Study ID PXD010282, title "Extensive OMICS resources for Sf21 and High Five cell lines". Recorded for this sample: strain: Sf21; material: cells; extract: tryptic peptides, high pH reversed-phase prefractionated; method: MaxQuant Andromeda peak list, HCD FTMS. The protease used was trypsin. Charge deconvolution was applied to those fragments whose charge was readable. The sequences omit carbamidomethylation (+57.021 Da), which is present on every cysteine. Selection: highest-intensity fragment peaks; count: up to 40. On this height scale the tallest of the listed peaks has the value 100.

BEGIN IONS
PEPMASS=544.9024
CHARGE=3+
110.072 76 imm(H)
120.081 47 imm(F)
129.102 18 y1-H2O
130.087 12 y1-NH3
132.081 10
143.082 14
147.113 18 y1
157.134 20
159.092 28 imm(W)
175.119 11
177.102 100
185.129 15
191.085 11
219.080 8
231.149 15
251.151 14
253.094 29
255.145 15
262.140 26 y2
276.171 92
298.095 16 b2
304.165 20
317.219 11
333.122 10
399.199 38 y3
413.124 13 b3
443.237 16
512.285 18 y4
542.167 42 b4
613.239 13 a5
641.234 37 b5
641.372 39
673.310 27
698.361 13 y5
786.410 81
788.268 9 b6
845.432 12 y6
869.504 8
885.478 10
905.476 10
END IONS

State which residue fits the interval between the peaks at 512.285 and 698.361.
Gap of 186.076 observed, consistent with residue mass 186.079 for tryptophan (W).

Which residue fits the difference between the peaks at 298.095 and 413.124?
The match is aspartate (D): gap 115.029, residue mass 115.027.

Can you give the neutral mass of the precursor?
With 1.00728 as the proton mass, (m/z − 1.00728) × 3 = 1631.685 Da.

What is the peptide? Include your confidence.
HCDEVM[+15.9949]FWIHDK
Estimated probability: 0.99
Also possible: nothing close